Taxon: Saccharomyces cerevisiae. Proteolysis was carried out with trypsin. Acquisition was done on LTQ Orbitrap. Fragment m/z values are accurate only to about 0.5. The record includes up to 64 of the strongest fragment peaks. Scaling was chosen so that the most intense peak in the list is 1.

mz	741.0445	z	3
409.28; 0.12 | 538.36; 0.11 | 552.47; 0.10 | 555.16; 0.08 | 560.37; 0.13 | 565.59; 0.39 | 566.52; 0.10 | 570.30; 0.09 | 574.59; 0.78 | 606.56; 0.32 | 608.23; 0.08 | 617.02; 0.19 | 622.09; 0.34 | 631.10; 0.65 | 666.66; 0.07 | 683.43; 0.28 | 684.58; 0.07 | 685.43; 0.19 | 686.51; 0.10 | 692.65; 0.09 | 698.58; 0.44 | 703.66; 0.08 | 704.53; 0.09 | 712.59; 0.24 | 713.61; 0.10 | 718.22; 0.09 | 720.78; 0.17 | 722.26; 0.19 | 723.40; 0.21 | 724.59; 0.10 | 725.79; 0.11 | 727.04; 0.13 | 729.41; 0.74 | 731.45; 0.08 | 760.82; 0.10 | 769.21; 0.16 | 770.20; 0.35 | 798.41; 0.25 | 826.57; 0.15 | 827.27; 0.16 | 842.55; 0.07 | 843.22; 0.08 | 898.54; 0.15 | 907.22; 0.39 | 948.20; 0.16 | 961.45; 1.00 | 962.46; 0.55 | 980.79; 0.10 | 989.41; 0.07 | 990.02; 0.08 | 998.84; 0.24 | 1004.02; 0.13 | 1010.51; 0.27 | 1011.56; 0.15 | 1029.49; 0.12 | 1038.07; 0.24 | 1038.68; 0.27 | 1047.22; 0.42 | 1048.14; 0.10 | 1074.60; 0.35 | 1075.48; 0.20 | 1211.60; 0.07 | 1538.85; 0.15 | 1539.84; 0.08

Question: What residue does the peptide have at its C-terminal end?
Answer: Lysine, written K.

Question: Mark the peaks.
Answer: y3 +FDK (409.28) | y4 +E (538.36) | y5 +F (685.43) | y6 +L (798.41) | y7 +Y (961.45) | y8 +I (1074.60) | y9 +H (1211.60) | y9²⁺ (606.56) | y12 +PTE (1538.85) | y12²⁺ (770.20) | y13²⁺ +I (826.57) | y15²⁺ +NE (948.20) | y16²⁺ +T (998.84) | y17²⁺ +P (1047.22) | y17³⁺ (698.58) | b5 (570.30) | b6 +I (683.43) | b9 +PTE (1010.51) | b10²⁺ +H (574.59) | b11²⁺ +I (631.10) | b13²⁺ +YL (769.21) | b14²⁺ +F (842.55) | b15²⁺ +E (907.22) | b16²⁺ +F (980.79) | y16-H2O²⁺ (989.41) | b10-H2O²⁺ (565.59) | b11-H2O²⁺ (622.09) | b12-H2O²⁺ (703.66) | b12²⁺ or y11-H2O²⁺ (712.59) | b17-NH3²⁺ or b17-H2O²⁺ (1029.49) | b17²⁺ or y17-H2O²⁺ (1038.07) | b6 iso1 (684.58) | y5 iso1 (686.51) | y7 iso1 (962.46) | b9 iso1 (1011.56) | y8 iso1 (1075.48) | y12 iso1 (1539.84)

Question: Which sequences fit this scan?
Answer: KPTNEIPTEHIYLFEFDK
Chance of being right: 99%

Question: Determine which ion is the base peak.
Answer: m/z 961.45 is assigned as y7, that is, the last 7 residues (YLFEFDK), charge 1+.